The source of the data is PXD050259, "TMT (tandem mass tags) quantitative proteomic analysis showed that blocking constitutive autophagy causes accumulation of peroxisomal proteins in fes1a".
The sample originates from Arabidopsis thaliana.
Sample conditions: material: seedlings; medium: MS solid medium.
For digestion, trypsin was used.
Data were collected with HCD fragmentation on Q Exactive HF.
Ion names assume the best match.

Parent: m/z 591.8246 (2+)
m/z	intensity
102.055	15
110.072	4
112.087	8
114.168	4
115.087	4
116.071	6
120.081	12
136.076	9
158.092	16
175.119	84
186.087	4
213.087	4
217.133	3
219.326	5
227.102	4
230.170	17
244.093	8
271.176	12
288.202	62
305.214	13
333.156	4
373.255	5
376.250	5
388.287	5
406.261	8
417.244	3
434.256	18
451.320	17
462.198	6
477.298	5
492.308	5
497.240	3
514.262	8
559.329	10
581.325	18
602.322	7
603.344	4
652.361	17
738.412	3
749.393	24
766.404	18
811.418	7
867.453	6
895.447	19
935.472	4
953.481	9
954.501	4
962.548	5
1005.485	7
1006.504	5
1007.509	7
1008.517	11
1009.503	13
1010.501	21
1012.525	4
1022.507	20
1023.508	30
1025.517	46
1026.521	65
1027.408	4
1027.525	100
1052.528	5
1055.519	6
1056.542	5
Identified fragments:
- 175.119: y(1)
- 288.202: y(2)
- 417.244: y(3)
- 602.322: y(5)
- 749.393: y(6)
- 434.256: b(1)
- 581.325: b(2)
- 652.361: b(3)
- 766.404: b(4)
- 895.447: b(5)
- 158.092: y(1)-NH3
- 271.176: y(2)-NH3
- 514.262: y(4)-NH3
- 406.261: a(1)
- 738.412: a(4)
- 867.453: a(5)
- 333.156: internal FAN
- 462.198: internal FANE
- 102.055: E immonium
- 112.087: R-NH3 immonium
- 120.081: F immonium
- 305.214: whole tag
Top candidate: (+304.21)-EFANELR
Confidence: 0.99
Could also be: none in contention
Modified residues: a TMTpro tag on the N-terminus | Molecular formula: C46[13C]7H84N12[15N]2O16 | Monoisotopic mass: 1181.6365 Da | Precursor mass error: -1.6 ppm | Bonds covered: 6 of 6 | Order taken from the database: none